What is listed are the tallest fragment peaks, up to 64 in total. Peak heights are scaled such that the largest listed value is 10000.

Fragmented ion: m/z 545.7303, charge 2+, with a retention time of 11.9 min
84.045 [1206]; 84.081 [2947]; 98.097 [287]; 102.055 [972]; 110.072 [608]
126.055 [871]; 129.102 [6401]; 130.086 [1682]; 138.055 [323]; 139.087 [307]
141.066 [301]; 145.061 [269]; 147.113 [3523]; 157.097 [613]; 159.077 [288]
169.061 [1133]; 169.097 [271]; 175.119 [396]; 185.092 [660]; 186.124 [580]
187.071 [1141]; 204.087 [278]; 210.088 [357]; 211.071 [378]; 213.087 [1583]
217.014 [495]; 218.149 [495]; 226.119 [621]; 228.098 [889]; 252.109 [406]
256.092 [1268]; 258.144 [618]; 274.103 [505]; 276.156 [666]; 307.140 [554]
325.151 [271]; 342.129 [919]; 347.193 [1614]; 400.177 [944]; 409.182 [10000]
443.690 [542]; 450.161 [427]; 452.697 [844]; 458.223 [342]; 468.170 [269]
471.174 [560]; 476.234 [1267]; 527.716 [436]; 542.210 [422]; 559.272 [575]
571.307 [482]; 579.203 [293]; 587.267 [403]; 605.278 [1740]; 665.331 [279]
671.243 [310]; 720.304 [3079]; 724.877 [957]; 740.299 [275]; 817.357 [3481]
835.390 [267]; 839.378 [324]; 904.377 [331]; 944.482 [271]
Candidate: EGSPDEEAEK - very high
Modifications: none
Chemical formula: C43H67N11O22
Monoisotopic mass: 1089.4462 Da
Backbone bonds with an ion: 8 of 9
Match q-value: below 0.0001
Precursor neutral mass: 1089.446 Da
Residues the ladder does not order: E1-G2
Labelled peaks: 409.18 (y7++), 129.10 (y1-H2O), 147.11 (y1), 817.36 (y7), 720.30 (y6), 84.08 (K-NH3 immonium), 605.28 (y5), 130.09 (y1-NH3), 347.19 (y3), 213.09 (internal PD), 256.09 (b3-H2O), 476.23 (y4), 84.05 (E-H2O immonium), 187.07 (b2), 169.06 (b2-H2O), 102.06 (a1), 400.18 (y7-H2O++), 342.13 (internal PDE), 452.70 (y8++), 276.16 (y2), 185.09 (internal SP), 258.14 (y2-H2O), 157.10 (internal SP-CO), 471.17 (internal PDEE), 443.69 (y8-H2O++), 274.10 (b3), 542.21 (internal PDEEA), 587.27 (y5-H2O), 458.22 (y4-H2O), 159.08 (a2), 468.17 (b5-H2O), 145.06 (internal GS)

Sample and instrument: The sample was taken from Giardia duodenalis assemblage B. Sample details: strain: WBC6; material: trophozoites; genotype: wild type (untransfected); medium: modified TYI-S-33. Cleavage enzyme: trypsin. Instrument: Q Exactive HF, HCD.